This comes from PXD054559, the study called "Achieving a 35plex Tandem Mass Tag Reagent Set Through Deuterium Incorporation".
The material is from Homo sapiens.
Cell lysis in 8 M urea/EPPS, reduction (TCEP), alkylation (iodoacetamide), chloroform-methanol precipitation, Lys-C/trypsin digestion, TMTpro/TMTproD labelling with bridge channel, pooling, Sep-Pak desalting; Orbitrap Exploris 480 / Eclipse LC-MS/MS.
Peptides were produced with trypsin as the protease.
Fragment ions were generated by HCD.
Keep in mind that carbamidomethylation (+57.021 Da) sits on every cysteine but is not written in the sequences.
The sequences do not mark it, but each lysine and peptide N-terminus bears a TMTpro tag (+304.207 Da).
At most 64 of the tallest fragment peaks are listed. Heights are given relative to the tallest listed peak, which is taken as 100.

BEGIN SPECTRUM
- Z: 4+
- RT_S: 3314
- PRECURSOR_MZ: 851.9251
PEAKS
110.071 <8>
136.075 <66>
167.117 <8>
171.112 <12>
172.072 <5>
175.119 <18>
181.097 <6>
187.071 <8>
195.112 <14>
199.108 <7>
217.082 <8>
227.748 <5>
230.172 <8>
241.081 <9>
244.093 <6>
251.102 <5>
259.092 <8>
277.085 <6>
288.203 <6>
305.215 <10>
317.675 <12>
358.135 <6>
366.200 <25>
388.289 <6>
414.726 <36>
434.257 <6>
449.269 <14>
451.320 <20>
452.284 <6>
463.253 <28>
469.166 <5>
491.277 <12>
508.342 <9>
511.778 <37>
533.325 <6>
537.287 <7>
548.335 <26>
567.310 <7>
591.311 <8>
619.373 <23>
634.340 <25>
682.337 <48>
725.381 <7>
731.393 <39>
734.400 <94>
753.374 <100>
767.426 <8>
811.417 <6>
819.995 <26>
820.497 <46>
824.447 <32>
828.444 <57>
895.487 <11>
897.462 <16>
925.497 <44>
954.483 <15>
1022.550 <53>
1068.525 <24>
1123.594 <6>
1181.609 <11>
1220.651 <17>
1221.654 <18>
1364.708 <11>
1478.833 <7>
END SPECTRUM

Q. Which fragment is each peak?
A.
b5: 734.400
immonium Y: 136.075
y7: 828.444
y9: 1022.550
y8: 925.497
y6: 731.393
y9^2: 511.778
y7^2: 414.726
y8^2: 463.253
b3: 548.335
y5: 634.340
y6^2: 366.200
b8: 1068.525
b4: 619.373
y11 M+1: 1221.654
y1: 175.119
y11: 1220.651
b6: 897.462
b7: 954.483
int. PP: 195.112
b2: 449.269
y5^2: 317.675
int. VA: 171.112
y13: 1364.708
b9: 1181.609
intact tag: 305.215
int. AD: 187.071
immonium H: 110.071
int. PP-CO: 167.117
int. PT: 199.108
y4: 537.287
int. NQD: 358.135
int. PT-H2O: 181.097
int. M[Oxidation]E: 277.085
y7-NH3: 811.417
int. EN: 244.093
y10: 1123.594
int. GN: 172.072

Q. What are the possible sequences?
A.
#1 GSVADYGNLM[Oxidation]ENQDLLGSPTPPPPPPHQR - near certain, 99%

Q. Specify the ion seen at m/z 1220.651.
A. m/z 1220.651 = y11; the last 11 residues (PTPPPPPPHQR), charge 1+.